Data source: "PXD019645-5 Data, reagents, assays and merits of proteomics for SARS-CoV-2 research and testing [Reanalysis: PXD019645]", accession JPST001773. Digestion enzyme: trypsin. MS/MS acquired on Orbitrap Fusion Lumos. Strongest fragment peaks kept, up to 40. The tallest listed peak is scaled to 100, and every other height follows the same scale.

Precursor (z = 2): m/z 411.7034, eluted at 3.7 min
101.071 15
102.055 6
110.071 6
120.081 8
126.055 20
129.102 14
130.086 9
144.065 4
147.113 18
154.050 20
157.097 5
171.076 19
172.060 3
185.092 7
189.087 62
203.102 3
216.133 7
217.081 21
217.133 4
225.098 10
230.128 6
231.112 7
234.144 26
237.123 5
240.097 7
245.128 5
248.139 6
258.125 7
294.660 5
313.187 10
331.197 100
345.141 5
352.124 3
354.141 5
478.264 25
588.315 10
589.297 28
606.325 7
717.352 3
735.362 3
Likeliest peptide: SEQFPSK
Estimated probability: 0.99
Molecular formula: C36H55N9O13 | Backbone bonds with an ion: 6 of 6 | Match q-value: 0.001 | Residues whose order the peaks leave open: none
Fragment annotation: 147.113 = y1 +K, 234.144 = y2 +S, 331.197 = y3 +P, 478.264 = y4 +F, 606.325 = y5 +Q, 735.362 = y6 +E, 217.081 = b2 +SE, 345.141 = b3 +Q, 129.102 = y1-H2O, 130.086 = y1-NH3, 216.133 = y2-H2O, 313.187 = y3-H2O, 588.315 = y5-H2O, 589.297 = y5-NH3, 294.660 = y5-H2O++, 717.352 = y6-H2O, 189.087 = a2, 157.097 = PS-CO internal, 185.092 = PS internal, 217.133 = FP-CO internal, 245.128 = FP internal, 101.071 = imm. Q, 102.055 = imm. E, 120.081 = imm. F